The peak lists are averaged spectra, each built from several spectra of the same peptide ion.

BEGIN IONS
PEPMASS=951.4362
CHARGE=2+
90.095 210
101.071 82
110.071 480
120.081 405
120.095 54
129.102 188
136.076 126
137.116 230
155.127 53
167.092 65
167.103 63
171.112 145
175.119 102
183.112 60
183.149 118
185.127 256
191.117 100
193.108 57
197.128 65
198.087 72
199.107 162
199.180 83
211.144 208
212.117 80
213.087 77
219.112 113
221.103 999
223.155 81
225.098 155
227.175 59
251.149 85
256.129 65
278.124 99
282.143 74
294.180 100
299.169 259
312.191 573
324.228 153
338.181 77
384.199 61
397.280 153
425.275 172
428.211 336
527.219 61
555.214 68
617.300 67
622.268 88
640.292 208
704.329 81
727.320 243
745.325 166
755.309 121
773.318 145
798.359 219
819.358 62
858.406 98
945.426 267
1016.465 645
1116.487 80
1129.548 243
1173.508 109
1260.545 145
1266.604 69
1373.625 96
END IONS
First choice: FAGTGDSHIAFASPDENR[Label:13C(6)15N(4)], 99%
Intensity explained: 47%; Source protein: 2',3'-cyclic-nucleotide 2'-phosphodiesterase/3'-nucleotidase (cpdB, P08331); Protein positions: 551-568; Order not fixed by the main ion series: F1-A2, G3-S7, P14-D15
Ion assignments: 110.071 immonium H | 120.081 immonium F | 185.127 y1 | 191.117 a2 | 213.087 int. PD | 219.112 b2 | 223.155 int. HI-CO | 225.098 int. SH | 251.149 int. HI | 256.129 int. ASP | 282.143 y2-NH3 | 299.169 y2 | 338.181 int. SHI | 428.211 y3 | 640.292 y5 | 727.320 y6 | 745.325 a8 | 755.309 b8-H2O | 773.318 b8 | 798.359 y7 | 945.426 y8 | 1016.465 y9 | 1129.548 y10 | 1266.604 y11

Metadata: Species sampled: Escherichia coli. Tandem mass spectra were obtained by HCD.